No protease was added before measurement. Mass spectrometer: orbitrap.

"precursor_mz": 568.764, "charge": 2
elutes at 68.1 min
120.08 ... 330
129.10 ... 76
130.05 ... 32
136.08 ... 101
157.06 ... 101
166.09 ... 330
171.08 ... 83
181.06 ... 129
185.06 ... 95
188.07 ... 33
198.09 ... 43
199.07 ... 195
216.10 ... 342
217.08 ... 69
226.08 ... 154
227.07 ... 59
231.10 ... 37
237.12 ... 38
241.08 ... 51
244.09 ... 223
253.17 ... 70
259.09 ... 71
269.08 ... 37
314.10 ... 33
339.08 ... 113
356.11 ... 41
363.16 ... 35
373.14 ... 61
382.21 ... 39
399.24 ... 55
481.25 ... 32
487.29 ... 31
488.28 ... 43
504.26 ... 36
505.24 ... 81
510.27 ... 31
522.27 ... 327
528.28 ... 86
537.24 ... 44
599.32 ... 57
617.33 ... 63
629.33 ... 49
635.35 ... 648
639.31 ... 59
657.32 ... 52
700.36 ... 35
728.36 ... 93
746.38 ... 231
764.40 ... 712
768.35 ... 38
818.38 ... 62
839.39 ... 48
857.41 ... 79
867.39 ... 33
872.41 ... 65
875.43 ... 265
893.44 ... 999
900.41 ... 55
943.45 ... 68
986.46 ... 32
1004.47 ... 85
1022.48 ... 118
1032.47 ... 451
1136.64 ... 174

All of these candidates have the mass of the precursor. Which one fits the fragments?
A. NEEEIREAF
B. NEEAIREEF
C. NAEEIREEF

Answer A: NEEEIREAF.

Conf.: almost certain
Assignments: 166.09 (y1); 237.12 (y2); 522.27 (y4); 635.35 (y5); 764.40 (y6); 893.44 (y7); 1022.48 (y8); 244.09 (b2); 373.14 (b3); 900.41 (b7); 504.26 (y4-H2O); 505.24 (y4-NH3); 746.38 (y6-H2O); 875.43 (y7-H2O); 1004.47 (y8-H2O); 226.08 (b2-H2O); 227.07 (b2-NH3); 356.11 (b3-NH3); 216.10 (a2); 872.41 (a7); 231.10 (internal-EE-CO); 241.08 (internal-EE-H2O); 259.09 (internal-EE); 399.24 (internal-EIR); 528.28 (internal-EEIR); 120.08 (immonium F)